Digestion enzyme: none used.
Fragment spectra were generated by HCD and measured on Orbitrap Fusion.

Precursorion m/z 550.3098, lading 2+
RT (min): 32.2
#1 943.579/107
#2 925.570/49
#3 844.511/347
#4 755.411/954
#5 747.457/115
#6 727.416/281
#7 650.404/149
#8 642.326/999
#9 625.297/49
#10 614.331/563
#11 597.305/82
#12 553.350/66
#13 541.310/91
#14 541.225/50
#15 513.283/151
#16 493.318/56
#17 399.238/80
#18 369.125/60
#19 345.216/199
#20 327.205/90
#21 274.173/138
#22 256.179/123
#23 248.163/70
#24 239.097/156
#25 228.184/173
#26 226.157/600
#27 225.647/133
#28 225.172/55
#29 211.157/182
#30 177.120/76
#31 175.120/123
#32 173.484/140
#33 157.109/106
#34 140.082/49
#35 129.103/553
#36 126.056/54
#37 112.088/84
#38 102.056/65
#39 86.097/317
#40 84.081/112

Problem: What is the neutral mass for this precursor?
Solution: M = (m/z − 1.00728) × 2 = 1098.605 Da.

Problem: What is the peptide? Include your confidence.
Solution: RLENEIPKT
Match probability: 0.99

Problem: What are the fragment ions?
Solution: 84.081 imm. K-NH3; 86.097 imm. L/I; 102.056 y1-H2O; 112.088 imm. R-NH3; 248.163 y2; 327.205 y3-H2O; 345.216 y3; 399.238 b3; 513.283 b4; 541.310 prec-H2O++; 614.331 a5; 625.297 b5-NH3; 642.326 b5; 727.416 a6; 755.411 b6

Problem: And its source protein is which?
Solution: Transcriptional regulator Kaiso (ZBTB33, Q86T24), residues 458 to 466.

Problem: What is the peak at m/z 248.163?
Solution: Ion: y2. m/z: 248.163. Corresponds to the last 2 residues (KT), charge 1+.

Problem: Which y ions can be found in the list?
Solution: y2 and y3.